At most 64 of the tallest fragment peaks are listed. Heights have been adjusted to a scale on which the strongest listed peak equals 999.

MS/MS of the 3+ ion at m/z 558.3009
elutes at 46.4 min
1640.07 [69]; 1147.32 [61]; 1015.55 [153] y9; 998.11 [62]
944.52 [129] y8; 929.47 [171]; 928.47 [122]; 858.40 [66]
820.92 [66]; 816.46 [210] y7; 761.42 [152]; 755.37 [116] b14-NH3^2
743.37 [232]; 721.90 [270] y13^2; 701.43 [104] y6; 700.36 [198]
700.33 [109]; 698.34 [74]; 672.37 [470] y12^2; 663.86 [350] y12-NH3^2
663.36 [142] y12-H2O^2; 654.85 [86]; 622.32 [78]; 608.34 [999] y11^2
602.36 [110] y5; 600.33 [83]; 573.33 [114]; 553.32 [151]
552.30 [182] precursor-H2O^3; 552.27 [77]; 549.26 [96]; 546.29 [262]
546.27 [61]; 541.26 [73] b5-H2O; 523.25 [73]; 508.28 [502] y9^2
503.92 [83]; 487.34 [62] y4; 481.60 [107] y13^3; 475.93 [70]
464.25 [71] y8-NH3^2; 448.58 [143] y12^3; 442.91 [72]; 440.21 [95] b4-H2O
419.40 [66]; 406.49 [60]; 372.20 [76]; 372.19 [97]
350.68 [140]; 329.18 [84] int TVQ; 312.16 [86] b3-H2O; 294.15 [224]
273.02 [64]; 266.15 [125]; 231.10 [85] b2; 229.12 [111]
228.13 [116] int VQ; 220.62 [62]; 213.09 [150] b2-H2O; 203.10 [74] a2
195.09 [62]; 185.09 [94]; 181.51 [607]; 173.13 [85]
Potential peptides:
#1 ETVQTVAQDVDALRK [0.99]
Modified residues: none; Elemental formula: C70H121N21O26; Calculated mass: 1671.8792 Da; Mass error: +1.0 ppm; Explained intensity: 52%; Bonds covered: 9 of 14

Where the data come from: Species of origin: Chlamydomonas reinhardtii. Sample details: strain: CC-4422 (dhc1b-3, mt+); genotype: dhc1b-3 temperature-sensitive dynein-2 heavy chain mutant; material: cilia; treatment: 34 °C for 10 hours, in situ DSSO cross-linking; medium: Tris-acetate-phosphate (TAP); extract: DSSO cross-linked peptides, size exclusion chromatography fraction; fraction: SEC B12. The proteins were cleaved with trypsin. The instrument was Orbitrap Eclipse.